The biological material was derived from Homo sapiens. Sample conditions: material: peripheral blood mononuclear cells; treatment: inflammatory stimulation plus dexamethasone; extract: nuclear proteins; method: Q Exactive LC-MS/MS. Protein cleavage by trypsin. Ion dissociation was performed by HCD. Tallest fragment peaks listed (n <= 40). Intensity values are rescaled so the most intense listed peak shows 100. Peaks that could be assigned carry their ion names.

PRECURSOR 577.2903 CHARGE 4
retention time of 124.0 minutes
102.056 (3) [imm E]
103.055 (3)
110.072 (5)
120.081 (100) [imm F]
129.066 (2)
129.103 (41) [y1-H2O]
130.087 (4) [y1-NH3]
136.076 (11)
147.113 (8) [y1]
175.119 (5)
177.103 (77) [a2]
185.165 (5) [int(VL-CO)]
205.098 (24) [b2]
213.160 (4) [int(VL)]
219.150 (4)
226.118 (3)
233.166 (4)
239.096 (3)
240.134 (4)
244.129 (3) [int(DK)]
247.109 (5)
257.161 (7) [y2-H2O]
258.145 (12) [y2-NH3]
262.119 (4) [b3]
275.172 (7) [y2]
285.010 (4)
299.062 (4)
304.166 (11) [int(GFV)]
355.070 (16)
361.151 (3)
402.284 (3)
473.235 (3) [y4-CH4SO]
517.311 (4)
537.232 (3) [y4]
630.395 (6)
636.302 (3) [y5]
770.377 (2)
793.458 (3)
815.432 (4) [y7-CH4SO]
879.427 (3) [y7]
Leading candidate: GFGFVLFKESESVDKVM[Oxidation]DQK (0.90)
Calculated mass: 2305.1300 Da
Mass error: +0.9 ppm
Intensity explained: 78%
Source protein: Heterogeneous nuclear ribonucleoprotein D0 (HNRNPD, Q14103)
Protein positions: 139-158
Observed mass: 2305.132 Da
Residues the ladder does not order: G1-F2, F4-V13, D14-K15, M17-D18